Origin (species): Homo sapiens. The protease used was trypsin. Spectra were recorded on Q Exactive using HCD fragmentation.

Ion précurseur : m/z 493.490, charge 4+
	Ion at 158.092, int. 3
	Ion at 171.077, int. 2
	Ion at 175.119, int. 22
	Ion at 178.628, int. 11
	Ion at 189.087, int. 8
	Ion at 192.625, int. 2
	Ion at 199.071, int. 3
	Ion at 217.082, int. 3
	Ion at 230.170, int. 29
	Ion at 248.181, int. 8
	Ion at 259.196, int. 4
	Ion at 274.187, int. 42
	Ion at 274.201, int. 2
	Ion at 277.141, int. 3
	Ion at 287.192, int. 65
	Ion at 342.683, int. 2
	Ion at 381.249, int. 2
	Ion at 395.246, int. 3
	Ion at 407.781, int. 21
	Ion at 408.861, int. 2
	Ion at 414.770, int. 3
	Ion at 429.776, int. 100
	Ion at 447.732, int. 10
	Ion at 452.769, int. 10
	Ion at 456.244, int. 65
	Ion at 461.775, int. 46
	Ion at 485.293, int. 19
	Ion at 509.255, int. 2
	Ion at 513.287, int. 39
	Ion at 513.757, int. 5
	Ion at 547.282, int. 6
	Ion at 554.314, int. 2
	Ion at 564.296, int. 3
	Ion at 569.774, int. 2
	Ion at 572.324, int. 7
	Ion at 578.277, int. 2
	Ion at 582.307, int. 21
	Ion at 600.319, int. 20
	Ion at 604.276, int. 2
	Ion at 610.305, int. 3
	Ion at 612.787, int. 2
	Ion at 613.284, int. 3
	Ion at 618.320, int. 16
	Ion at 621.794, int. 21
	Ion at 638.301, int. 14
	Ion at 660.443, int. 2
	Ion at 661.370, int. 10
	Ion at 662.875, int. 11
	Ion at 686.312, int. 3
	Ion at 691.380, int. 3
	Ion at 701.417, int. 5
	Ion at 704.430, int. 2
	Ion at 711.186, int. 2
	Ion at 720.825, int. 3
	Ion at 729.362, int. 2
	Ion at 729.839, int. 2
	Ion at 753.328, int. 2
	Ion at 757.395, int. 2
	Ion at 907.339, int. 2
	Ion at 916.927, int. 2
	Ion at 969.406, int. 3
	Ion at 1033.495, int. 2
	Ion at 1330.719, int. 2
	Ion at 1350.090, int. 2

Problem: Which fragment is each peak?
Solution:
  175.12 y1 +R
  274.19 y2 +V
  547.28 y5 +SGE
  618.32 y6 +A
  456.24 y8(2+) +HR
  513.76 y9(2+) +D
  578.28 y10(2+) +E
  621.79 y11(2+) +S
  686.31 y12(2+) +E
  729.84 y13(2+) +S
  287.19 b1 +[+229.1629]-G
  513.29 b3 +PE
  600.32 b4 +S
  729.36 b5 +E
  158.09 y1-17
  757.40 y7-17
  447.73 y8-17(2+)
  612.79 y11-18(2+)
  613.28 y11-17(2+)
  720.83 y13-18(2+)
  582.31 b4-18
  259.20 a1
  485.29 a3
  572.32 a4
  189.09 internal-ES-28
  199.07 internal-ES-18
  217.08 internal-ES
  230.17 cleaved tag

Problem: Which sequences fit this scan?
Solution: [+229.1629]-GPESESEDHRASGEVR
Confidence: 0.99
Alternative assignments: none in contention

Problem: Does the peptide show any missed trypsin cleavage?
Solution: Missed after R10; count 1.

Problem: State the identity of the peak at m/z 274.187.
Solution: m/z: 274.187 | Ion: y2 | Description: the last 2 residues (VR), charge 1+